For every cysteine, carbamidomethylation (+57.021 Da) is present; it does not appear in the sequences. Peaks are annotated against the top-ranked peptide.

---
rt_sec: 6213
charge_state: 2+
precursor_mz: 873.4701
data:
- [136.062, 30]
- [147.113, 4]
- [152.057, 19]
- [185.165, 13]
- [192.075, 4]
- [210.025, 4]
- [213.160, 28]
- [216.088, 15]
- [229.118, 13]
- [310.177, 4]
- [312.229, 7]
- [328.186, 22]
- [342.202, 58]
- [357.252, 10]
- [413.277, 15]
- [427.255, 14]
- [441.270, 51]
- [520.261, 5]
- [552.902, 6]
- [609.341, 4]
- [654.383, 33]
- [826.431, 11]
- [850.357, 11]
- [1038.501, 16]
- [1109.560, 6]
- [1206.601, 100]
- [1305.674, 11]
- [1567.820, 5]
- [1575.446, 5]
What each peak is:
mz,ion
147.113,y1+
185.165,a2+
213.160,b2+
229.118,int. VE
310.177,int. VEV-H2O
328.186,int. VEV
342.202,b3+
357.252,y3+
413.277,a4+
427.255,int. VEVV
441.270,b4+
654.383,y6+
826.431,y8+
1038.501,y10+
1206.601,y12+
1305.674,y13+
Interpretation: IVEVVPAPDGDPEAPLK - 99%
Chemical formula: C79H128N18O26; Monoisotopic mass: 1744.9247 Da; Error: +0.5 ppm; Matched intensity: 77%; Bond coverage: 9 of 16; Protein match: Elongation factor 4 (lepA, P65271); Protein positions: 185-201

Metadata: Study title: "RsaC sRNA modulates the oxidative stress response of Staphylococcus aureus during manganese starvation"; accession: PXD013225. Sample organism: Staphylococcus aureus. Sample conditions: material: cytoplasmic proteins; method: label-free nanoLC-MS/MS. The peptides result from digestion with trypsin.